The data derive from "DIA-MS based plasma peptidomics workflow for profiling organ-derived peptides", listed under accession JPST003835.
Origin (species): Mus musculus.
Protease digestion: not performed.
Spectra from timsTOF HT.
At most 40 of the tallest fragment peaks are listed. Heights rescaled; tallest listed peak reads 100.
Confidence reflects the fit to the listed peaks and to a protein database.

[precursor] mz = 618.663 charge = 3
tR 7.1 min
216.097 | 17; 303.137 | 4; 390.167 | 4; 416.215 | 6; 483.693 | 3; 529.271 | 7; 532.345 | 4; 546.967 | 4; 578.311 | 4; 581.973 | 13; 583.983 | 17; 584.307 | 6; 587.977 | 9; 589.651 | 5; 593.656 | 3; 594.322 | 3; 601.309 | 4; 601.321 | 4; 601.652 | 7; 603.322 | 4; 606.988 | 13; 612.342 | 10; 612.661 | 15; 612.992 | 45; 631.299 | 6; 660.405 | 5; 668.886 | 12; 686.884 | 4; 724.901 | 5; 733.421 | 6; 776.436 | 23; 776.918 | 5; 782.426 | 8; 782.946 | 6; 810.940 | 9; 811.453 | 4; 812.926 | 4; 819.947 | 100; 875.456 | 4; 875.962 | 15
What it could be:
#1 SQSSQLKSYGQQKSLKG (0.90)
Modifications: none; Share of listed intensity explained: 63%; Bonds covered: 8 of 16; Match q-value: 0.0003; Protein: Svs2 protein (Semg1, Q3B802); Location: 259-275; Taxon: Mus musculus; Neutral mass: 1852.967 Da; Residues the ladder does not order: K7-Q11, K13-G17
Peak annotations: 819.95 y15^2; 612.99 p-NH3^3; 776.44 y14^2; 216.10 b2; 612.66 p-H2O^3; 668.89 y12^2; 612.34 y11^2; 810.94 y15-H2O^2; 416.22 int(SSQL); 631.30 b6; 589.65 y16^3; 660.41 y6; 875.46 y16-NH3^2; 532.35 y5; 546.97 y15^3; 390.17 b4